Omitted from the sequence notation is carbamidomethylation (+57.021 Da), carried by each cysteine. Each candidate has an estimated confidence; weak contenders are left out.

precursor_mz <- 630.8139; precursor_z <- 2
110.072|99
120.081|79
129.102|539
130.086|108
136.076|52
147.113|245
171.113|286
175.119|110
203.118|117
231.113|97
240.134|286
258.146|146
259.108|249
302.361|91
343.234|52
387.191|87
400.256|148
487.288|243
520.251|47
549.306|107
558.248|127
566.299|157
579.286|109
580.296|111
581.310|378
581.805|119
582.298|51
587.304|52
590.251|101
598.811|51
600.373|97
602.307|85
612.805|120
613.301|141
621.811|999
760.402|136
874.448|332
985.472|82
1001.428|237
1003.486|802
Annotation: y1 +K at 147.113; y3 +PV at 343.234; y4 +G at 400.256; y5 +S at 487.288; y6 +I at 600.373; y7 +C at 760.402; y8 +N at 874.448; y9 +E at 1003.486; y10^2 +K at 566.299; b2 +[+42.0106]-SK at 258.146; b3 +E at 387.191; y1-H2O at 129.102; y1-NH3 at 130.086; y9-H2O at 985.472; b2-H2O at 240.134; precursor-H2O^2 at 621.811
Hits:
#1 [+42.0106]-SKENCISGPVK, 0.99
Error: -3.8 ppm; Explained intensity: 60%; Backbone bonds with an ion: 9 of 10; Precursor neutral mass: 1259.613 Da

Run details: Species: Homo sapiens. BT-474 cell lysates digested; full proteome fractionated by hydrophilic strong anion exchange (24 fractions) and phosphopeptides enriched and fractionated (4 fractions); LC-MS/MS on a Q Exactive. Conditions of this sample: material: cultured breast cancer cells. Proteolysis was carried out with trypsin. Fragmentation = HCD.